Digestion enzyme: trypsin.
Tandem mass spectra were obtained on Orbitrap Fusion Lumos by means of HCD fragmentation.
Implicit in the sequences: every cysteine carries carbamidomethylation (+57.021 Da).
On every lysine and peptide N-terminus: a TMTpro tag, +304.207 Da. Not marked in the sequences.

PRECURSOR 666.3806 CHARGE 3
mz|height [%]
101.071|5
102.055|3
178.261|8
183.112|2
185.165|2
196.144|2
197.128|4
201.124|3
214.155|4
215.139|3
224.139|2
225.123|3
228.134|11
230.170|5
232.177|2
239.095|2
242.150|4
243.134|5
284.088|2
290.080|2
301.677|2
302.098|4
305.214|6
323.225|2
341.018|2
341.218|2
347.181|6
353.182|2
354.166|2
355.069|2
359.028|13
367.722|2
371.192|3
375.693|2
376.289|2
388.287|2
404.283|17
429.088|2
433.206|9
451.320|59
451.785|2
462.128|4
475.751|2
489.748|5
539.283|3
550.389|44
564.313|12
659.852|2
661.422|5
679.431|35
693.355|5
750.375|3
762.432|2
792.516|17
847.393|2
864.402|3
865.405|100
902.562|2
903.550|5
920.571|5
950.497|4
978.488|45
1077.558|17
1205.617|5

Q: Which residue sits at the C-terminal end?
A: K (lysine).

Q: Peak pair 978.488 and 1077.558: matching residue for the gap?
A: A difference of 99.070 is observed; it matches valine (V), residue mass 99.068.

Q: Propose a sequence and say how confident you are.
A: VCEGDIVQLEVK, high

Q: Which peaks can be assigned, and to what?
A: 101.071 = imm(Q), 102.055 = imm(E), 214.155 = internal-QL-CO, 215.139 = internal-LE-CO, 225.123 = internal-LE-H2O, 228.134 = internal-VQ, 242.150 = internal-QL, 243.134 = internal-LE, 284.088 = internal-EGD-H2O, 290.080 = internal-CE, 302.098 = internal-EGD, 305.214 = tag ion, 341.218 = internal-IVQ, 353.182 = internal-QLE-H2O, 371.192 = internal-QLE, 376.289 = a1, 404.283 = b1, 451.320 = y1, 451.785 = y5-H2O++, 462.128 = internal-CEGD, 550.389 = y2, 564.313 = b2, 661.422 = y3-H2O, 679.431 = y3, 693.355 = b3, 750.375 = b4, 792.516 = y4, 847.393 = b5-H2O, 865.405 = b5, 902.562 = y5-H2O, 903.550 = y5-NH3, 920.571 = y5, 950.497 = a6, 978.488 = b6, 1077.558 = b7, 1205.617 = b8